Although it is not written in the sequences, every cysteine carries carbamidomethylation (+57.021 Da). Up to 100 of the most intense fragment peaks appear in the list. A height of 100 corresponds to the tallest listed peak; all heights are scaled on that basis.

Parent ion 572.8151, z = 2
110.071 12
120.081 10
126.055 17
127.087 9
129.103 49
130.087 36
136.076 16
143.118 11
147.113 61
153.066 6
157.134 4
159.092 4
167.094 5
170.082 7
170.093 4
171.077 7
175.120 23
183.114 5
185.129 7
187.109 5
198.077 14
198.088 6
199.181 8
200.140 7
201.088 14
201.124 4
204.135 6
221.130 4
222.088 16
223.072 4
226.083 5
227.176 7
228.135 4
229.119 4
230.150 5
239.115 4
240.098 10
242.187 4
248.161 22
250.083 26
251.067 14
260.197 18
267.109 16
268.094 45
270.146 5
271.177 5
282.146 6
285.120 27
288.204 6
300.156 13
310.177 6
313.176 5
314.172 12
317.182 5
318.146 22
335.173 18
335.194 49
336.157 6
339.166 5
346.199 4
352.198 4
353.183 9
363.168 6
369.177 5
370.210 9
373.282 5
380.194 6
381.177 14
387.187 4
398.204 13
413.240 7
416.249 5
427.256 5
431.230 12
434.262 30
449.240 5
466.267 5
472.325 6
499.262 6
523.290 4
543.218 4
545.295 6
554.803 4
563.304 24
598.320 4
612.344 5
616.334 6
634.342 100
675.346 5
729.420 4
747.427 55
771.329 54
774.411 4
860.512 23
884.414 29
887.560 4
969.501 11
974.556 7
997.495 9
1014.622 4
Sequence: [+42.0106]-QNLIAEVSTK [0.99]
Mods: acetylation on the N-terminus
Precursor error: +1.8 ppm
Intensity explained: 57%
Organism: Homo sapiens
Matched peaks: y6 at 634.342; y1 at 147.113; y7 at 747.427; y3 at 335.194; y1-H2O at 129.103; b2-NH3 at 268.094; y1-NH3 at 130.087; y4 at 434.262; b2 at 285.120; y5 at 563.304; y8 at 860.512; y2 at 248.161; b2-H2O at 267.109; int(AE) at 201.088; b3-NH3 at 381.177; int(AEV) at 300.156; b3 at 398.204; int(IAE) at 314.172; a3 at 370.210; int(LI-CO) at 199.181; int(NL-CO) at 200.140; int(IA) at 185.129; y9 at 974.556; b1 at 171.077; int(LI) at 227.176; int(IAEV) at 413.240; int(AEV-H2O) at 282.146; y6-H2O at 616.334; b3-H2O at 380.194; y5-H2O at 545.295; int(VS) at 187.109; y2-H2O at 230.150; int(LIAE) at 427.256; y3-H2O at 317.182; y4-H2O at 416.249; int(EV-CO) at 201.124; int(AEVS) at 387.187; int(IA-CO) at 157.134; y7-H2O at 729.420; int(NL) at 228.135; int(EV) at 229.119

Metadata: organism=Homo sapiens. Sample conditions: clinical group: histologically normal; time: adult; material: liver; extract: SDS-PAGE gel protein fractionation; method: gel fractionation, LTQ Orbitrap Elite; fraction: 03. Digestion protease: trypsin. Peptides were fragmented with HCD.